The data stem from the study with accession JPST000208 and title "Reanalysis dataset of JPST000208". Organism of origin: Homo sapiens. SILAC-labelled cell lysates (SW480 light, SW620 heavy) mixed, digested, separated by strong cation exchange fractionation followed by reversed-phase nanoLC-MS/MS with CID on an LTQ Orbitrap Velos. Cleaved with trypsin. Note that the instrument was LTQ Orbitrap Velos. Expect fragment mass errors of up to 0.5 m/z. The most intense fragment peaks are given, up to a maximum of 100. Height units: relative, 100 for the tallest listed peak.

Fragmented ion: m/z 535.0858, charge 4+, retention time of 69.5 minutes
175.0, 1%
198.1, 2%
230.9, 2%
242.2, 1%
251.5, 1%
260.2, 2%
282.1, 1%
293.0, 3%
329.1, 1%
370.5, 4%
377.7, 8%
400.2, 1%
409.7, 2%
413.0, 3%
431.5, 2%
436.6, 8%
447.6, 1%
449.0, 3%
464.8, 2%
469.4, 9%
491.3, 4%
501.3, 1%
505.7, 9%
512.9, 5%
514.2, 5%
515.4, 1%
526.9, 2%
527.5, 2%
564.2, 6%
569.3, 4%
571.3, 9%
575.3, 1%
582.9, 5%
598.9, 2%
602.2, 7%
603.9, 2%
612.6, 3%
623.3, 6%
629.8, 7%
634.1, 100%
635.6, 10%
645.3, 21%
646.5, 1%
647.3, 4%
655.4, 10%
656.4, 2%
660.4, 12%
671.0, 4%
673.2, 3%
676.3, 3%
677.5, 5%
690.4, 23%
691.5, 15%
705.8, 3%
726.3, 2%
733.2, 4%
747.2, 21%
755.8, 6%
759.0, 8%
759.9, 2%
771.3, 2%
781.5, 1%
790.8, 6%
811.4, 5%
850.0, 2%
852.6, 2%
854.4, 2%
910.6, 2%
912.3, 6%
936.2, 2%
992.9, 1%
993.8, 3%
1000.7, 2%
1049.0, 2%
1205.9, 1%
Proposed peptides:
#1 IRGSLARAALQELLSKGLIK, probability 0.99
PTMs: none | Chemical formula: C95H173N29O26 | Theoretical neutral mass: 2136.3107 Da | Explained intensity: 44% | Organism: Homo sapiens | Order taken from the database: I1-A9, Q11-E12, K16-K20
Peaks accounted for:
645.3 y6
436.6 y8^2+
449.0 b9^2+
505.7 b10^2+
634.1 b12^2+
690.4 b13^2+
747.2 b14^2+
790.8 b15^2+
646.5 y6 13C